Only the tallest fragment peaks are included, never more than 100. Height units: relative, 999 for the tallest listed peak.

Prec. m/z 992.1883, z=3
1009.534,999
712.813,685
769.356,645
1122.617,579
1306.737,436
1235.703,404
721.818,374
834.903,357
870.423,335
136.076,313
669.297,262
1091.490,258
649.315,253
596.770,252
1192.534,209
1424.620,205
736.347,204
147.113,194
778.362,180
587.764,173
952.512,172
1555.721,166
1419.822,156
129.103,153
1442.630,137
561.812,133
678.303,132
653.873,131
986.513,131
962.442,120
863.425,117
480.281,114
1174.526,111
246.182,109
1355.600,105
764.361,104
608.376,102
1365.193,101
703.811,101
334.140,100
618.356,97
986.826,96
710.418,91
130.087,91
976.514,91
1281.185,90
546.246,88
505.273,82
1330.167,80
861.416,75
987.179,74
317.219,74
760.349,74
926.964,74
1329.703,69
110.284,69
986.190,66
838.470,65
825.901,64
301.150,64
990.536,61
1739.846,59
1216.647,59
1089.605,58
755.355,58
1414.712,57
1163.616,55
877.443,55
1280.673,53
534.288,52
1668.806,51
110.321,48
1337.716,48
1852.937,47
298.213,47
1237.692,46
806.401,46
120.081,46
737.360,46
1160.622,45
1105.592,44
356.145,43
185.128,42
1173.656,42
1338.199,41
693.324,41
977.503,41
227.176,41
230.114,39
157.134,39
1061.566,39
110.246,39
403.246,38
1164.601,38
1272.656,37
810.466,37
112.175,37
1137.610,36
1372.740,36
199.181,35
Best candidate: RVFMDSPEETYSLLALIGNTEKYAVK
Match probability: 0.99
Alternative assignments: -
Modifications: none | Molecular formula: C134H212N32O42S | Error: +9.2 ppm | Share of listed intensity explained: 83% | Backbone bonds with an ion: 21 of 25 | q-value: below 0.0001 | Protein: Fructose-1,6-bisphosphate aldolase/phosphatase (fbp, Q6M0F4) | Position in protein: 178-203 | Taxon: Methanococcus maripaludis | Neutral mass: 2973.543 Da
Fragment assignments:
y9	1009.534
b12-H2O^2	712.813
b13-H2O^2	769.356
y10	1122.617
y12	1306.737
y11	1235.703
b12^2	721.818
b14^2	834.903
b15^2	870.423
imm. Y	136.076
b11-H2O^2	669.297
b9	1091.490
b5	649.315
b10^2	596.770
b10	1192.534
b12-H2O	1424.620
b6	736.347
y1	147.113
b13^2	778.362
b10-H2O^2	587.764
y8	952.512
b13	1555.721
y13	1419.822
y1-H2O	129.103
b12	1442.630
y10^2	561.812
b11^2	678.303
y12^2	653.873
precursor-NH3^3	986.513
b8	962.442
y4	480.281
b10-H2O	1174.526
y2	246.182
b11	1355.600
y5	608.376
b24^2	1365.193
y11^2	618.356
y13^2	710.418
y1-NH3	130.087
b9^2	546.246
y9^2	505.273
b15-H2O^2	861.416
y3	317.219
b16^2	926.964
y7	838.470
b14-H2O^2	825.901
b15	1739.846
b25^2	1414.712
y21^2	1163.616
b4	534.288
b14	1668.806
b16	1852.937
internal LLA	298.213
b2-NH3^2	120.081
y10-NH3	1105.592
internal PEE	356.145
internal LA	185.128
internal LL	227.176
internal LA-CO	157.134
b3	403.246
y15^2	810.466
internal LL-CO	199.181

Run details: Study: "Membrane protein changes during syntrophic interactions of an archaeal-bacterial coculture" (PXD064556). The study's record names Nitratidesulfovibrio vulgaris str. Hildenborough and Methanococcus maripaludis S2. Proteins were proteolysed with trypsin. Setup: Orbitrap Exploris 480, HCD.